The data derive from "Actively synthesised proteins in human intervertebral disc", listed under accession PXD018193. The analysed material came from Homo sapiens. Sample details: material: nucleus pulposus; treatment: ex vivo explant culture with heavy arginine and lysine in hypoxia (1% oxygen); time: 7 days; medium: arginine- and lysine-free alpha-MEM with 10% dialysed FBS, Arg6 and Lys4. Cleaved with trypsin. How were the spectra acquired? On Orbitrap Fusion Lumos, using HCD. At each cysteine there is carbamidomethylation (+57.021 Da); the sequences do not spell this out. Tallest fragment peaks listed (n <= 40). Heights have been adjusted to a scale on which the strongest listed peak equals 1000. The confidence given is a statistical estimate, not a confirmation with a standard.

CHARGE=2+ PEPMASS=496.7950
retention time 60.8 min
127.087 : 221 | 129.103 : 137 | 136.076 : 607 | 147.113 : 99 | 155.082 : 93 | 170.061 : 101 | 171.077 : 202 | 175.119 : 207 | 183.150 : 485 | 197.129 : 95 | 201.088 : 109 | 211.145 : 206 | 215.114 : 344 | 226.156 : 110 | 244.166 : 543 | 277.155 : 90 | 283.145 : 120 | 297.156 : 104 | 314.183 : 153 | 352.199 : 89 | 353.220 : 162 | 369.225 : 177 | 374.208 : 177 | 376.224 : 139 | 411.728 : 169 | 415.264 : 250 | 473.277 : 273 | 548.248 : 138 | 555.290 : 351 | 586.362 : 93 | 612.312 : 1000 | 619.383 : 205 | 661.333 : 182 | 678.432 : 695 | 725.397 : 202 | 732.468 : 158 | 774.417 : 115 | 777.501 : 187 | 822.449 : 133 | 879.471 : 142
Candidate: YPLYVIPK (high)
Modifications: none
Molecular formula: C51H77N9O11
Theoretical neutral mass: 991.5743 Da
Precursor error: +1.2 ppm
Share of listed intensity explained: 31%
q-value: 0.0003
Source protein: 2-phosphoxylose phosphatase 1 (PXYLP1, Q8TE99)
Position in protein: 101-108
Taxon: Homo sapiens
Neutral mass: 991.575 Da
Residues the ladder does not order: Y4-I6
Peak assignments:
129.103 y1-H2O+
136.076 imm. Y
147.113 y1+
226.156 y2-H2O+
244.166 y2+
374.208 b3+
376.224 int LYV
415.264 y7++
473.277 int PLYV
586.362 int PLYVI
619.383 y5+
732.468 y6+